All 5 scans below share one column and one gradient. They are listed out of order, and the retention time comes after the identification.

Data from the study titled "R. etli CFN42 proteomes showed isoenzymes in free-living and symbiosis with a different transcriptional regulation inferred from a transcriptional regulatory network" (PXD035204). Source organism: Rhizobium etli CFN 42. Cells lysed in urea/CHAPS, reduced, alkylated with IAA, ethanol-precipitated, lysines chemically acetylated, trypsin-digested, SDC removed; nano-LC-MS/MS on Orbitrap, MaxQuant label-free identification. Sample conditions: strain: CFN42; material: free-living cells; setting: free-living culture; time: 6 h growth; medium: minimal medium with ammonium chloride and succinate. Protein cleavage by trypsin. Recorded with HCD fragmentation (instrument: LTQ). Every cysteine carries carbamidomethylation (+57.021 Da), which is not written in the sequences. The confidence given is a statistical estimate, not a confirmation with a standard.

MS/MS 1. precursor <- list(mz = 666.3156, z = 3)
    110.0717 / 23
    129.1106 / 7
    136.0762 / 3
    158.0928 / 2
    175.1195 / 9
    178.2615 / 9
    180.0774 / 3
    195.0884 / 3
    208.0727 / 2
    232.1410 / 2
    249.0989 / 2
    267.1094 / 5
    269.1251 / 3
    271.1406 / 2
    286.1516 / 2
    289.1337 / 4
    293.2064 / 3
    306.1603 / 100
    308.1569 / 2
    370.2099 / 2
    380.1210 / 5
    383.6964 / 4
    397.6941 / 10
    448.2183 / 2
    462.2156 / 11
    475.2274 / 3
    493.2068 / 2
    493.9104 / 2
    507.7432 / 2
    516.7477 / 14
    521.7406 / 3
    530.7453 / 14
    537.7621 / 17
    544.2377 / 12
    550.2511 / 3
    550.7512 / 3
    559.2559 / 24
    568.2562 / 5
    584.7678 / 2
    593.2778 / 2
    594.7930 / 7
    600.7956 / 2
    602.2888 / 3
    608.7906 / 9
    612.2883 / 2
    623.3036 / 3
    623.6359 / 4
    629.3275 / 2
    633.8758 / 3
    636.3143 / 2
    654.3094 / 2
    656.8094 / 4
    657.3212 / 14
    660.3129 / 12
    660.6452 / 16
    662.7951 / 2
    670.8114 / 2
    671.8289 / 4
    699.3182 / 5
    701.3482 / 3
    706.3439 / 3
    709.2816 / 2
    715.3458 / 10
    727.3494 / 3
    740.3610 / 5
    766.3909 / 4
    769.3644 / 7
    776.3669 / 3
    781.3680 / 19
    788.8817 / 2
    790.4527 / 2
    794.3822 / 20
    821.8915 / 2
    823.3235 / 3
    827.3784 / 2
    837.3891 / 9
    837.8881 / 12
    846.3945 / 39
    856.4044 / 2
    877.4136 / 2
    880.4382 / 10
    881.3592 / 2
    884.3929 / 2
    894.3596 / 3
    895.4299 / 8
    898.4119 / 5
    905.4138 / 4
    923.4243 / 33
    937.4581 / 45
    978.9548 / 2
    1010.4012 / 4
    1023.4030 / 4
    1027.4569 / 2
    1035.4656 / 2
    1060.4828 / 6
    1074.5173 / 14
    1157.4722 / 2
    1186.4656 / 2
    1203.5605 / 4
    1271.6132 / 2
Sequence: EREEIHEHGVNVFDMR (prob. 0.99)
Explained peaks:
- 110.0717: H immonium
- 158.0928: y1-NH3
- 175.1195: y1
- 195.0884: int(HG)
- 249.0989: int(HE-H2O)
- 267.1094: int(HE)
- 269.1251: b2-NH3
- 271.1406: int(GVN)
- 286.1516: b2
- 289.1337: y2-NH3
- 306.1603: y2
- 370.2099: int(GVNV)
- 397.6941: b6²⁺
- 462.2156: b7²⁺
- 521.7406: b8-H2O²⁺
- 530.7453: b8²⁺
- 537.7621: y9²⁺
- 544.2377: b4
- 550.2511: y4-H2O
- 559.2559: b9²⁺
- 568.2562: y4
- 593.2778: y10-H2O²⁺
- 602.2888: y10²⁺
- 608.7906: b10²⁺
- 623.3036: y15³⁺
- 623.6359: y15³⁺ M+1
- 629.3275: a5
- 656.8094: b11-H2O²⁺
- 657.3212: b5
- 660.3129: precursor-H2O³⁺
- 660.6452: precursor-NH3³⁺
- 670.8114: y11²⁺
- 706.3439: b12-H2O²⁺
- 715.3458: b12²⁺
- 727.3494: y12²⁺
- 766.3909: a6
- 776.3669: b6-H2O
- 781.3680: y6
- 788.8817: b13²⁺
- 794.3822: b6
- 837.3891: b14-H2O²⁺
- 837.8881: b14-NH3²⁺
- 846.3945: b14²⁺
- 856.4044: y14²⁺
- 880.4382: y7
- 895.4299: a7
- 905.4138: b7-H2O
- 923.4243: b7
- 937.4581: y8
- 1060.4828: b8
- 1074.5173: y9
- 1203.5605: y10
RT (min): 71.9

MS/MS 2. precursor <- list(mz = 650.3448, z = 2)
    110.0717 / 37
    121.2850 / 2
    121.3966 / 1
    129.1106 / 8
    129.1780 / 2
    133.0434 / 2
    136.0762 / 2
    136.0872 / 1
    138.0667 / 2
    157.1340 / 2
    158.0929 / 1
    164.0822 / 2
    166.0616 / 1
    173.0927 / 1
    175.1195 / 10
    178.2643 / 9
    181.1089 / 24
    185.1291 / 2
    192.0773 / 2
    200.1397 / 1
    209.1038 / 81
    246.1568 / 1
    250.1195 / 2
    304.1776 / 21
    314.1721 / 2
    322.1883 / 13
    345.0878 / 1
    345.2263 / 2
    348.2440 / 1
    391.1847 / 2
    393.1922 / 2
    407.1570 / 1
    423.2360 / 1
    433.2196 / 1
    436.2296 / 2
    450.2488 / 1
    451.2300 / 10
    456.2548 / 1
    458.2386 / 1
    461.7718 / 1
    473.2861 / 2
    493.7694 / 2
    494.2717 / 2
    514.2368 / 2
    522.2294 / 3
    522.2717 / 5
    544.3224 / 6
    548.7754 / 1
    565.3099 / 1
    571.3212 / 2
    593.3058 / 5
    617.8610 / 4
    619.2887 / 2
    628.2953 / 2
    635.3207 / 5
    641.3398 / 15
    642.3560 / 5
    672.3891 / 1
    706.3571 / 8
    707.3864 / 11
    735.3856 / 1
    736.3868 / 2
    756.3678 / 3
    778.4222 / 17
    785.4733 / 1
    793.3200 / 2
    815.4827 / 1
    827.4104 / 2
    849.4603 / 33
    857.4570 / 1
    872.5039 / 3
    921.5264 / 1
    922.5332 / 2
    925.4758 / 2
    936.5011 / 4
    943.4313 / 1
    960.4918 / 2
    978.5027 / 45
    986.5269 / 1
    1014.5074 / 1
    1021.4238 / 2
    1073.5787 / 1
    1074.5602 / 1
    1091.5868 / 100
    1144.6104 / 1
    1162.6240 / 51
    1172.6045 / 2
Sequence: HALEAAYAQGLR (prob. 0.99)
Explained peaks:
- 110.0717: H immonium
- 136.0762: Y immonium
- 157.1340: int(AL-CO)
- 158.0929: y1-NH3
- 175.1195: y1
- 181.1089: a2
- 185.1291: int(AL)
- 209.1038: b2
- 304.1776: b3-H2O
- 314.1721: int(ALE)
- 322.1883: b3
- 345.2263: y3
- 423.2360: a4
- 433.2196: b4-H2O
- 451.2300: b4
- 456.2548: y4-NH3
- 473.2861: y4
- 494.2717: a5
- 522.2717: b5
- 544.3224: y5
- 565.3099: a6
- 593.3058: b6
- 641.3398: precursor-H2O²⁺
- 707.3864: y6
- 756.3678: b7
- 778.4222: y7
- 827.4104: b8
- 849.4603: y8
- 960.4918: y9-H2O
- 978.5027: y9
- 1073.5787: y10-H2O
- 1074.5602: y10-NH3
- 1091.5868: y10
- 1144.6104: y11-H2O
- 1162.6240: y11
RT (min): 63.7

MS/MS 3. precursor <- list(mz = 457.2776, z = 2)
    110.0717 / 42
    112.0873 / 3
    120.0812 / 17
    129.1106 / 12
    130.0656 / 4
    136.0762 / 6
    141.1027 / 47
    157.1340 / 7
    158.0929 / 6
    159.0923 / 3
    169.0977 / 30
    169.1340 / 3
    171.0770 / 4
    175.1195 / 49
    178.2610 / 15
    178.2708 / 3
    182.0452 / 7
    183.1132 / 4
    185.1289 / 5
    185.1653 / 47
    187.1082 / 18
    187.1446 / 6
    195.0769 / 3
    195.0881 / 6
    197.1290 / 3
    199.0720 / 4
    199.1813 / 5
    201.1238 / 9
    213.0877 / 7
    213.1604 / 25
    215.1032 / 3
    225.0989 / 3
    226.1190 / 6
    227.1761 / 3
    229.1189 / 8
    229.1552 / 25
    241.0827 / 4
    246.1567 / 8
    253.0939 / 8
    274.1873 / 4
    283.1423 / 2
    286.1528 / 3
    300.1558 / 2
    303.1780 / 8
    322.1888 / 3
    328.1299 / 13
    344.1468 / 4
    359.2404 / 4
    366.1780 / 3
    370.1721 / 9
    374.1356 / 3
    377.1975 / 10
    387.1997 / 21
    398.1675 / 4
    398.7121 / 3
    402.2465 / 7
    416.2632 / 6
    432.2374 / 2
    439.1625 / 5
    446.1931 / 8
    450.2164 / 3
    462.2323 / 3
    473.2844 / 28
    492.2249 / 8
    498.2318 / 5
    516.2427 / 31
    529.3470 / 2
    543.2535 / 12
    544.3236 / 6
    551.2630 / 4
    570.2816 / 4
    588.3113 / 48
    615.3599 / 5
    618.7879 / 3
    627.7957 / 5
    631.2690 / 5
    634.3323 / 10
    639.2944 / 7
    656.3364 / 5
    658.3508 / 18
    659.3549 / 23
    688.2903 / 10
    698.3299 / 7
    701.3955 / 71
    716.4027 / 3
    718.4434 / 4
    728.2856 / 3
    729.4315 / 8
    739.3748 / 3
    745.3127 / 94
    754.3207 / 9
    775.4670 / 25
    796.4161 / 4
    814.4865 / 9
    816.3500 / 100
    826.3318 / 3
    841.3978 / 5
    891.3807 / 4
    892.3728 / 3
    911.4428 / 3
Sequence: VLIDAVGAR (prob. 0.99)
Explained peaks:
- 112.0873: R-NH3 immonium
- 158.0929: y1-NH3
- 175.1195: y1
- 185.1653: a2
- 213.1604: b2
- 246.1567: y2
- 286.1528: y3-NH3
- 300.1558: int(IDA)
- 303.1780: y3
- 402.2465: y4
- 473.2844: y5
- 588.3113: y6
- 701.3955: y7
- 814.4865: y8
Likely co-fragmented peptide: DM[+15.9949]TIHDFDMAR, 3+, precursor 456.53. Ions: y3 377.1975, y4 492.2249, y5 639.2944, y6 754.3207, y7 891.3807
RT (min): 79.8

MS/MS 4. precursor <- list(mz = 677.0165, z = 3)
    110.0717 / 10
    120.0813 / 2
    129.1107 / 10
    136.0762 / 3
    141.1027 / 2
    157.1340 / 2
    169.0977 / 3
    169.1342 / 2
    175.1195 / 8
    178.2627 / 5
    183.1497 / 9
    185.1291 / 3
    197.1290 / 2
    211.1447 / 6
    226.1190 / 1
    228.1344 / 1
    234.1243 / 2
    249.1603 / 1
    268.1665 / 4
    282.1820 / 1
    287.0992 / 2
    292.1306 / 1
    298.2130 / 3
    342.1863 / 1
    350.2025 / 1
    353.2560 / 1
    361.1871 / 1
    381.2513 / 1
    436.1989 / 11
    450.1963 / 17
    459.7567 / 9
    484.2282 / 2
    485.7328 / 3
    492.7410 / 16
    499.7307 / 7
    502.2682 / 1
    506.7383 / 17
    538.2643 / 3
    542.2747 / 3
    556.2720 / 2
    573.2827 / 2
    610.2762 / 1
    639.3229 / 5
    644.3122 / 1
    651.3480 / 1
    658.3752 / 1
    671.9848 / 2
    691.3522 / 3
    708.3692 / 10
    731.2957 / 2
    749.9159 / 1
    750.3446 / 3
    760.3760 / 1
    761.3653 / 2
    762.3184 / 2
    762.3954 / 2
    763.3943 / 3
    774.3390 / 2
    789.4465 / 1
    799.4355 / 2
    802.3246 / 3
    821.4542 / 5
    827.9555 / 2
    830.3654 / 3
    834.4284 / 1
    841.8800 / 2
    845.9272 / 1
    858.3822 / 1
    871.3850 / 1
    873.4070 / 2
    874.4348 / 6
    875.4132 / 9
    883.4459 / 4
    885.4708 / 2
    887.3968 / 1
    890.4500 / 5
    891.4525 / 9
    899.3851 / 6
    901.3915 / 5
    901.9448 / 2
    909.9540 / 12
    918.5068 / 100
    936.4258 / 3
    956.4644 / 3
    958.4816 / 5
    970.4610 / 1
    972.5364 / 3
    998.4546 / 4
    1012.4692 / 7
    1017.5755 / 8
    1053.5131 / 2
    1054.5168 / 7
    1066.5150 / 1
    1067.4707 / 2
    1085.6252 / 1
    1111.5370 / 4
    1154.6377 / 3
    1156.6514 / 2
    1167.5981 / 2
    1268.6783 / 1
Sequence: LPAGYMQNHVPLGLYAER (prob. 0.99)
Explained peaks:
- 110.0717: H immonium
- 136.0762: Y immonium
- 141.1027: int(PA-CO)
- 169.0977: int(PA)
- 169.1342: int(VP-CO)
- 175.1195: y1
- 183.1497: a2
- 197.1290: int(VP)
- 211.1447: b2
- 226.1190: int(PAG)
- 268.1665: int(PLG)
- 282.1820: b3
- 292.1306: int(AGY)
- 381.2513: int(PLGL)
- 459.7567: y8²⁺
- 502.2682: b5
- 506.7383: b9²⁺
- 538.2643: y4
- 556.2720: b10²⁺
- 639.3229: y17³⁺
- 651.3480: y5
- 708.3692: y6
- 761.3653: b7
- 821.4542: y7
- 845.9272: y14²⁺
- 858.3822: b8-NH3
- 874.4348: y15²⁺
- 875.4132: b8
- 909.9540: y16²⁺
- 918.5068: y8
- 958.4816: y17²⁺
- 1012.4692: b9
- 1017.5755: y9
- 1111.5370: b10
- 1154.6377: y10
- 1268.6783: y11
Likely co-fragmented peptide: ALLYGAAGWTATR, 2+, precursor 675.86. Ions: b2 185.1291, b3 298.2130, y6 691.3522, y7 762.3954, y9 890.4500, y10 1053.5131
RT (min): 121.6

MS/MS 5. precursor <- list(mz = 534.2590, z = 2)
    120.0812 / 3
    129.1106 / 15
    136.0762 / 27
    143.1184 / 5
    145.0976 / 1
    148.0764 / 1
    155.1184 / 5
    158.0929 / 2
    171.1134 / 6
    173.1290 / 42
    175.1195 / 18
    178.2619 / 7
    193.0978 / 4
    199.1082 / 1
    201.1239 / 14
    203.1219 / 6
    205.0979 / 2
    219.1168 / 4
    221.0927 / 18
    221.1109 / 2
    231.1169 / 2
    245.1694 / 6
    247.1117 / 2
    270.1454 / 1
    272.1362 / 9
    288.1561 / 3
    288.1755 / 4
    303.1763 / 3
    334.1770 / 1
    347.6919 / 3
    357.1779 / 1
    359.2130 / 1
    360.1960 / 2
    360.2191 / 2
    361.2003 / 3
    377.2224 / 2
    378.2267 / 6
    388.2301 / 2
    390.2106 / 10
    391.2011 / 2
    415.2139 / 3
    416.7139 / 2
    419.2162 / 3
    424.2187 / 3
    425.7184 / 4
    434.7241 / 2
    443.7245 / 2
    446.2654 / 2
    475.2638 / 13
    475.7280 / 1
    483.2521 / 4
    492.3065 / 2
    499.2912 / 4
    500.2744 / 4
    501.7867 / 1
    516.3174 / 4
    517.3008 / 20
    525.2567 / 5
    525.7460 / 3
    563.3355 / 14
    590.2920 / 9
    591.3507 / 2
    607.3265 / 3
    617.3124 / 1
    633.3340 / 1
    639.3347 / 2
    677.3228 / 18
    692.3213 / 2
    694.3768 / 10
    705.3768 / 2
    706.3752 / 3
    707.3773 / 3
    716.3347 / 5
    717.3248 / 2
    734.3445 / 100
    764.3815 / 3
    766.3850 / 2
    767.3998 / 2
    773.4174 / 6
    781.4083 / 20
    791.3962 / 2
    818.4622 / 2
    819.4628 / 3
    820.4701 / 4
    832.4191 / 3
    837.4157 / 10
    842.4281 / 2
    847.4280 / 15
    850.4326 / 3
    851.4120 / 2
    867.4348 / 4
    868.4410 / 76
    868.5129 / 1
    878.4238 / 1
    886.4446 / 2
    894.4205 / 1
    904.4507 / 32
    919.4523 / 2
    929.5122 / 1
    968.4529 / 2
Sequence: YGIGSDSNVR (prob. 0.99)
Explained peaks:
- 136.0762: Y immonium
- 158.0929: y1-NH3
- 175.1195: y1
- 193.0978: a2
- 221.0927: b2
- 334.1770: b3
- 388.2301: y3
- 391.2011: b4
- 415.2139: y8-H2O²⁺
- 424.2187: y8²⁺
- 443.7245: y9-H2O²⁺
- 475.2638: y4
- 525.2567: precursor-H2O²⁺
- 525.7460: precursor-NH3²⁺
- 590.2920: y5
- 677.3228: y6
- 716.3347: y7-H2O
- 717.3248: y7-NH3
- 734.3445: y7
- 847.4280: y8
- 886.4446: y9-H2O
- 904.4507: y9
RT (min): 48.9